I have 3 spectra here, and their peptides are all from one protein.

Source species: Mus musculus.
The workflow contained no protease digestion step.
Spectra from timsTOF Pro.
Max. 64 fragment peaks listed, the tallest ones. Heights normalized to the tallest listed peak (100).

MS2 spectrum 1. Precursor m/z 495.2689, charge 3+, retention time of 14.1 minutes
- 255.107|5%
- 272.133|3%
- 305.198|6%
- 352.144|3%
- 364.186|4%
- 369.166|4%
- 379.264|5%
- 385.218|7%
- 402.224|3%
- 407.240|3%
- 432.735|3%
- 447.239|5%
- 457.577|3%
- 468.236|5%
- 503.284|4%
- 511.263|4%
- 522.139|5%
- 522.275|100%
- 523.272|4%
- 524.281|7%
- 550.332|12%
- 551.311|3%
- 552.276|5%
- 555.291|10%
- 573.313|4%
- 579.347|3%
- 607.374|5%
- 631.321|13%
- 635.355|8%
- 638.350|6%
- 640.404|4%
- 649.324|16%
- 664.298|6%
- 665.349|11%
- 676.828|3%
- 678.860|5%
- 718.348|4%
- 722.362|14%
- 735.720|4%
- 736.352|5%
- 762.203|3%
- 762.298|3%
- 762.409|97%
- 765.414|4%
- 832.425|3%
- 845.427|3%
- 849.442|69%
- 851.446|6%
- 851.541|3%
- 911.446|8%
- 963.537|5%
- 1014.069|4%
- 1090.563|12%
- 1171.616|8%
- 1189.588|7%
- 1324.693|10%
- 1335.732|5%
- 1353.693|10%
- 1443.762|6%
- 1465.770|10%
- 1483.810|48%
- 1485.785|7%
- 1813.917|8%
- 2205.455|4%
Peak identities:
255.107	b(2)-NH3
272.133	b(2)
385.218	b(3)
522.275	b(4)
550.332	y(4)
635.355	b(5)
665.349	y(5)
762.409	y(6)
832.425	y(7)-NH3
849.442	y(7)
1090.563	b(9)
1171.616	b(10)-H2O
Leading candidate: DRLHISPDRVYI (firm)

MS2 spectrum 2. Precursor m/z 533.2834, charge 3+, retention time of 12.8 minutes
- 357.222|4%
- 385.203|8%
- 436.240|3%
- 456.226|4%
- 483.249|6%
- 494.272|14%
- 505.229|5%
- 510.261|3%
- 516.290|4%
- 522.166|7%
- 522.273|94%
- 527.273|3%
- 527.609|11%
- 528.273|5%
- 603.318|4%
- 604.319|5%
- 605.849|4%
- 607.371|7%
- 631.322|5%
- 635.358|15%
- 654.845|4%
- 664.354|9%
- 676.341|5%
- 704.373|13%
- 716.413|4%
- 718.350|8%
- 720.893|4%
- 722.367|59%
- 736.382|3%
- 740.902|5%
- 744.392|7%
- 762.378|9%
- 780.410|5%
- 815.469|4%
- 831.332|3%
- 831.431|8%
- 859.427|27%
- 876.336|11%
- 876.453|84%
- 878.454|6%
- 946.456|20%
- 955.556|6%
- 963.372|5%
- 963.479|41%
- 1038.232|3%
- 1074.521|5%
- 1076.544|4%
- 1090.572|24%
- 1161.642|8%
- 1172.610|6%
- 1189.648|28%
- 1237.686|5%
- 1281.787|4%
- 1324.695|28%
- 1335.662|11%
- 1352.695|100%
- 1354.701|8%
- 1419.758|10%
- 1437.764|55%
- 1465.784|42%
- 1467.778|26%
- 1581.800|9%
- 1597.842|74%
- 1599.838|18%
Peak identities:
357.222	a(3)
522.273	b(4)
527.273	precursor-H2O^3
527.609	precursor-NH3^3
635.358	b(5)
654.845	y(11)-H2O^2
704.373	b(6)-H2O
762.378	y(6)-NH3
859.427	y(7)-NH3
876.453	y(7)
946.456	y(8)-NH3
963.479	y(8)
1090.572	b(9)
1161.642	a(10)
1172.610	b(10)-NH3
1189.648	b(10)
1335.662	b(11)-NH3
1352.695	b(11)
1465.784	b(12)
1597.842	precursor
Leading candidate: DRLHISPDRVYIN (firm)

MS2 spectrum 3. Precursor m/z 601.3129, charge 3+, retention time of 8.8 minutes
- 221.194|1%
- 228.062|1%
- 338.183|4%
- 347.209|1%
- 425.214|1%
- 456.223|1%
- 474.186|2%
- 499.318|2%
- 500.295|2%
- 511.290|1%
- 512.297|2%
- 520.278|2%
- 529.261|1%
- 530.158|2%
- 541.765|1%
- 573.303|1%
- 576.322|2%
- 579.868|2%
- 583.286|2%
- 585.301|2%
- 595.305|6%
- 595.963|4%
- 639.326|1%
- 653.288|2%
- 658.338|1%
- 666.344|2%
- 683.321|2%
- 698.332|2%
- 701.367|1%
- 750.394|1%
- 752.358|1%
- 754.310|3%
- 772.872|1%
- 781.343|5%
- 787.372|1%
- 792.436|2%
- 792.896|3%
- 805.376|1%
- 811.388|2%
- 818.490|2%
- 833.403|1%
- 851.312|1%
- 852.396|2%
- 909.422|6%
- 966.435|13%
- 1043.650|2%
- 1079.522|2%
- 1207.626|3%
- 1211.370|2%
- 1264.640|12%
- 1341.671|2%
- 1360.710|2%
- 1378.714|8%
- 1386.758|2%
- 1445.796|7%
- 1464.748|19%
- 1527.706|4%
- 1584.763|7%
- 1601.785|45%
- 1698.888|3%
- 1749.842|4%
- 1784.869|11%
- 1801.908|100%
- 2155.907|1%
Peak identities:
338.183	b(3)
425.214	b(4)
511.290	b(11)^2
520.278	b(5)-H2O
595.305	precursor-H2O^3
653.288	y(5)
792.896	y(15)-NH3^2
818.490	b(8)-H2O
852.396	y(7)
909.422	y(8)
966.435	y(9)
1079.522	y(10)
1207.626	y(11)
1264.640	y(12)
1360.710	y(13)-NH3
1464.748	y(14)
1584.763	y(15)-NH3
1601.785	y(15)
Leading candidate: SLHSIGKIGGAQNRNYS (firm)

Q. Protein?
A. Macrophage migration inhibitory factor (Mif, P34884).

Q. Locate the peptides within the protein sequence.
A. SLHSIGKIGGAQNRNYS (61-77), DRLHISPDRVYI (86-97), DRLHISPDRVYIN (86-98).

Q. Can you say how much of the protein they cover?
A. The coverage comes to 30 of 115 residues, or 26%.